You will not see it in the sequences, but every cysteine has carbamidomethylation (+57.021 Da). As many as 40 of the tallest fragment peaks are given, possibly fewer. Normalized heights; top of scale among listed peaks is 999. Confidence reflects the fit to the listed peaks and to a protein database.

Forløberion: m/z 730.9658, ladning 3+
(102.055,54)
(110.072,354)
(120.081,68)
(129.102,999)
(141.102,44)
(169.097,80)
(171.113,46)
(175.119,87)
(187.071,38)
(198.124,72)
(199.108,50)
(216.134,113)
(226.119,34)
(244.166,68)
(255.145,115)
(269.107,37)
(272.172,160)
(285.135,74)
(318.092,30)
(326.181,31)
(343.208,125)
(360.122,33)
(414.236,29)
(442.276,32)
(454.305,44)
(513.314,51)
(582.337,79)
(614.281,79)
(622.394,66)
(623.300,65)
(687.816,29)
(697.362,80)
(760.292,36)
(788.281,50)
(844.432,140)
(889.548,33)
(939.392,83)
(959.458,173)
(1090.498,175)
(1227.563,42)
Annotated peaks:
* 102.055 = immonium E
* 110.072 = immonium H
* 120.081 = immonium F
* 141.102 = int. AP-CO
* 169.097 = int. AP
* 171.113 = int. AV
* 175.119 = y1+
* 187.071 = int. GE
* 198.124 = b2-H2O+
* 199.108 = b2-NH3+
* 216.134 = b2+
* 255.145 = b3-H2O+
* 269.107 = int. HM
* 272.172 = y2+
* 285.135 = int. FH
* 318.092 = int. SDD
* 326.181 = y3-NH3+
* 343.208 = y3+
* 442.276 = y4+
* 513.314 = y5+
* 582.337 = y6-H3PO4+
* 614.281 = y11-H3PO4++
* 687.816 = y12-H3PO4++
* 697.362 = y7-H3PO4+
* 844.432 = y8-H3PO4+
* 939.392 = y17-H3PO4++
* 959.458 = y9-H3PO4+
* 1090.498 = y10-H3PO4+
* 1227.563 = y11-H3PO4+
Candidate peptides:
  SKGESDDFHMDFDS[Phospho]AVAPR [99%]
Mods: phosphorylation on S14; Theoretical neutral mass: 2189.8725 Da; Precursor mass error: +1.4 ppm; Share of listed intensity explained: 64%; Backbone bonds with an ion: 6 of 18; Protein match: DNA topoisomerase 2-alpha (TOP2A, P11388); Protein positions: 1491-1509; Taxon: Homo sapiens; Precursor neutral mass: 2189.876 Da; Residues whose order the peaks leave open: S1-K2, G3-S14

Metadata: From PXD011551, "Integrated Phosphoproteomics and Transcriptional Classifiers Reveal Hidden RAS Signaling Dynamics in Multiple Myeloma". The analysed material came from Homo sapiens. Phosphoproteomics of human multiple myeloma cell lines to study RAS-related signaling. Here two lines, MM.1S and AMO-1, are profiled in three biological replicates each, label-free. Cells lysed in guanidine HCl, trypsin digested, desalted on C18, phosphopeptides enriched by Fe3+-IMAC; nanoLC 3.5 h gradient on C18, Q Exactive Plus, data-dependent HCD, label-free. Sample conditions: health: multiple myeloma; strain: MM.1S; extract: phosphopeptide enrichment (Fe3+-IMAC). Enzyme: trypsin. Measured on Q Exactive Plus (HCD).